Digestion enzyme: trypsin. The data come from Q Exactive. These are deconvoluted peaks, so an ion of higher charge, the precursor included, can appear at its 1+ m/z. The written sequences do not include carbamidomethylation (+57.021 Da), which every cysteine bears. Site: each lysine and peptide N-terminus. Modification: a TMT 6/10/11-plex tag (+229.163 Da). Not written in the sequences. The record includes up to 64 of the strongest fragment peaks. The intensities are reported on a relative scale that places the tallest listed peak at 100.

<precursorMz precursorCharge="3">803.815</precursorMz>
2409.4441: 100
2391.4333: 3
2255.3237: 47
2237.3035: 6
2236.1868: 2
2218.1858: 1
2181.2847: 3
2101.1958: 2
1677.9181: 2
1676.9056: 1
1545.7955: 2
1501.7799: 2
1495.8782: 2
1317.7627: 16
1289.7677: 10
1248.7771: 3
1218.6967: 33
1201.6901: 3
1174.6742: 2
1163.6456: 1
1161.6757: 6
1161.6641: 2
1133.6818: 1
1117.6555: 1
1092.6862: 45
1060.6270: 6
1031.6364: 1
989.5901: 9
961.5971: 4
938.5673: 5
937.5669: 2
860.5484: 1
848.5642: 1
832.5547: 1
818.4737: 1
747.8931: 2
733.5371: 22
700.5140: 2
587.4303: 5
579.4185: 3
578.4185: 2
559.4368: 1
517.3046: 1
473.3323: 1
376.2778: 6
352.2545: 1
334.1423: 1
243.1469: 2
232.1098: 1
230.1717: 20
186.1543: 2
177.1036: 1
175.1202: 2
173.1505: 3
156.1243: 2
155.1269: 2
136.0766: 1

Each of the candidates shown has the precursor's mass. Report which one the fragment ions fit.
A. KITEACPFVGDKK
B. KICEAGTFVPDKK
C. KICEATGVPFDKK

Option C.

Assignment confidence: 99%
Annotation:
| m/z | ion |
|---|---|
| 376.2778 | y1 |
| 733.5371 | y2 |
| 848.5642 | y3 |
| 1092.6862 | y5 |
| 1248.7771 | y7 |
| 517.3046 | y10^3 |
| 587.4303 | b1 |
| 700.5140 | b2 |
| 860.5484 | b3 |
| 989.5901 | b4 |
| 1060.6270 | b5 |
| 1161.6757 | b6 |
| 1218.6967 | b7 |
| 1317.7627 | b8 |
| 1676.9056 | b11 |
| 559.4368 | a1 |
| 832.5547 | a3 |
| 961.5971 | a4 |
| 1133.6818 | a6 |
| 1289.7677 | a8 |
| 2409.4441 | precursor |
| 230.1717 | tag ion |